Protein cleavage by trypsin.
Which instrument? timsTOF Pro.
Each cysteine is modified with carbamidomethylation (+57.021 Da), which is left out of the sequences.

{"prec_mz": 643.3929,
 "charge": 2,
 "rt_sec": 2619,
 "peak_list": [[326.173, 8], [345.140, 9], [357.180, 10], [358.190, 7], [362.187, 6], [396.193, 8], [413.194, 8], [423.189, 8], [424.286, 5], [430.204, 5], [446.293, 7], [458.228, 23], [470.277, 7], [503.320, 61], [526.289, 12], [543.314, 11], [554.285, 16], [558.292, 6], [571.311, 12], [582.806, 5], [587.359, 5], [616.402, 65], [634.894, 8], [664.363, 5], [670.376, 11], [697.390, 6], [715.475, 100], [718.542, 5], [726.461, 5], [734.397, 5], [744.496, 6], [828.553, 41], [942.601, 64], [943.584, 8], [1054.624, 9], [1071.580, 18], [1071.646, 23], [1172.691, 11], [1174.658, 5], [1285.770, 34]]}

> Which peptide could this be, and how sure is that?
#1 ITENIVLGSLVK (secure, 99%)

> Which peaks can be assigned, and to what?
326.173  b3-H2O
345.140  internal TEN
357.180  internal ENI
446.293  y4
458.228  b4
503.320  y5
543.314  a5
554.285  b5-NH3
571.311  b5
616.402  y6
670.376  b6
715.475  y7
828.553  y8
942.601  y9
1054.624  y10-NH3
1071.646  y10
1172.691  y11
1285.770  precursor

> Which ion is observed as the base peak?
m/z 715.475, ion y7, the last 7 residues (VLGSLVK), charge 1+.